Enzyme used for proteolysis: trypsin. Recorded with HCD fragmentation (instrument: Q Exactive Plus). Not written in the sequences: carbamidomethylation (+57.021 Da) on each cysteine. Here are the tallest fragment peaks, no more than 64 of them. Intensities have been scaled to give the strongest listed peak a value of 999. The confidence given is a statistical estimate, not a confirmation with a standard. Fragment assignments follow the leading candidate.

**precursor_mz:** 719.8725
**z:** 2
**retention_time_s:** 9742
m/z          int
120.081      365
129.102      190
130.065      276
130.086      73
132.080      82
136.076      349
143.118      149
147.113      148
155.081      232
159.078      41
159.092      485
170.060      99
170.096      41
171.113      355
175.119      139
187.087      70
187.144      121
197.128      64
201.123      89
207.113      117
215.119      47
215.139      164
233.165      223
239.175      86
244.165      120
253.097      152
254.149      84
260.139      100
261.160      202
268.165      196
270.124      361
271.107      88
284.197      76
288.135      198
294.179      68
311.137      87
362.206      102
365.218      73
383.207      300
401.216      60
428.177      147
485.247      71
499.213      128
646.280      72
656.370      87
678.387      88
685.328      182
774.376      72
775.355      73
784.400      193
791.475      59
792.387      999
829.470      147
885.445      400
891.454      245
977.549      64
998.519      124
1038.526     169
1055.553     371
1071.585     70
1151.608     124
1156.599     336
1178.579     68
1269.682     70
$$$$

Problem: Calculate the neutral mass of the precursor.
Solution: 1437.730 Da. Working: subtract the proton mass 1.00728 from the m/z, then multiply by 2.

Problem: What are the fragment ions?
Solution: 147.113 (y1); 294.179 (y2); 365.218 (y3); 792.387 (y7); 891.454 (y8); 1038.526 (y9); 1151.608 (y10); 288.135 (b2); 401.216 (b3); 129.102 (y1-H2O); 130.086 (y1-NH3); 774.376 (y7-H2O); 775.355 (y7-NH3); 270.124 (b2-H2O); 383.207 (b3-H2O); 260.139 (a2); 362.206 (int. TLF); 428.177 (int. PTND); 499.213 (int. PTNDA); 646.280 (int. PTNDAF); 120.081 (imm F); 159.092 (imm W)

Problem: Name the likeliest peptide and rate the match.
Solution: {"WTLFVPTNDAFK": "secure, 99%"}

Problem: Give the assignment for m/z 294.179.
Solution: The annotation at m/z 294.179 is y2, which stands for the last 2 residues (FK), charge 1+.